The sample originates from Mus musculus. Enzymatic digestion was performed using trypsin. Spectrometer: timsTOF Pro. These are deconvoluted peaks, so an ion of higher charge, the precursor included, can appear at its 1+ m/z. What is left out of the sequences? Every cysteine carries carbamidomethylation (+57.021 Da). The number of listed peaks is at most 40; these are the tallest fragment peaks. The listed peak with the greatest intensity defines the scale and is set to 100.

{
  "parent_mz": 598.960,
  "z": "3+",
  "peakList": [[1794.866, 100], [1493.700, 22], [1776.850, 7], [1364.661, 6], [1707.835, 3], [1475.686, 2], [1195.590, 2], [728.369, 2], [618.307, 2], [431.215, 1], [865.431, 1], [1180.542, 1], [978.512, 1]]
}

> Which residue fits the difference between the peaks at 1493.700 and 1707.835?
Gap: 214.135 | Match: lysine (K) with hydroxyisobutyrylation | Residue mass: 214.132

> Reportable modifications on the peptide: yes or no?
Yes, this peptide carries hydroxyisobutyrylation on K2.

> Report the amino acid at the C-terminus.
R = arginine.

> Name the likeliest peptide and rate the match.
* SK[+86.0368]EEQELHDIHSTR, probability 90%

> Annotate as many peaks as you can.
431.22 = b3, 618.31 = y10^2, 728.37 = y6, 865.43 = y7, 978.51 = y8, 1364.66 = y11, 1475.69 = y12-H2O, 1493.70 = y12, 1707.84 = y13, 1794.87 = parent

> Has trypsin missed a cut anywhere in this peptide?
Count: 0.

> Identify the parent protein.
Neuronal membrane glycoprotein M6-a (Gpm6a, P35802), residues 256 to 269.

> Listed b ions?
b3.

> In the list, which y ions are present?
y6, y7, y8, y10, y11, y12 and y13.